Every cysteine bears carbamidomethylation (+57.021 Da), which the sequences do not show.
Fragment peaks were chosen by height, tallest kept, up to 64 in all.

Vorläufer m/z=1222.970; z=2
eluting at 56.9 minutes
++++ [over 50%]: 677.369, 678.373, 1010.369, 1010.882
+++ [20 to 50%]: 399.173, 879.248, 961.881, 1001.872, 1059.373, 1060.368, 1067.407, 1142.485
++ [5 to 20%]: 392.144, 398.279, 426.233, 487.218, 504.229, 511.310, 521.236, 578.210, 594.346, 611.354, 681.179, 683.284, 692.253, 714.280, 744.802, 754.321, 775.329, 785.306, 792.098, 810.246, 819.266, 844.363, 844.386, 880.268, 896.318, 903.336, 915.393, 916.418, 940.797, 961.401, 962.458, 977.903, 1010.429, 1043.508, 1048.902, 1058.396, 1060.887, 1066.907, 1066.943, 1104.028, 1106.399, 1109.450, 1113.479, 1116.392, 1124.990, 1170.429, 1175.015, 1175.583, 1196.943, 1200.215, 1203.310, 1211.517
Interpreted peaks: b5 (611.354); y7 (677.369); y8 (844.363); y9 (915.393); y18-H3PO4^2 (1010.369); y11-H3PO4 (1043.508); y18^2 (1059.373); y19-H3PO4^2 (1066.907); y19-H3PO4^2+i (1067.407)
Match: TLLPWDS[+79.9663]DES[+79.9663]PEAS[+79.9663]PGPPGPR (80%)
Neutral mass: 2443.925 Da

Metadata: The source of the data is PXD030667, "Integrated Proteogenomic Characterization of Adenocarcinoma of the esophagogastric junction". Source species: Homo sapiens. Protease: trypsin. Instrument used: autoflex.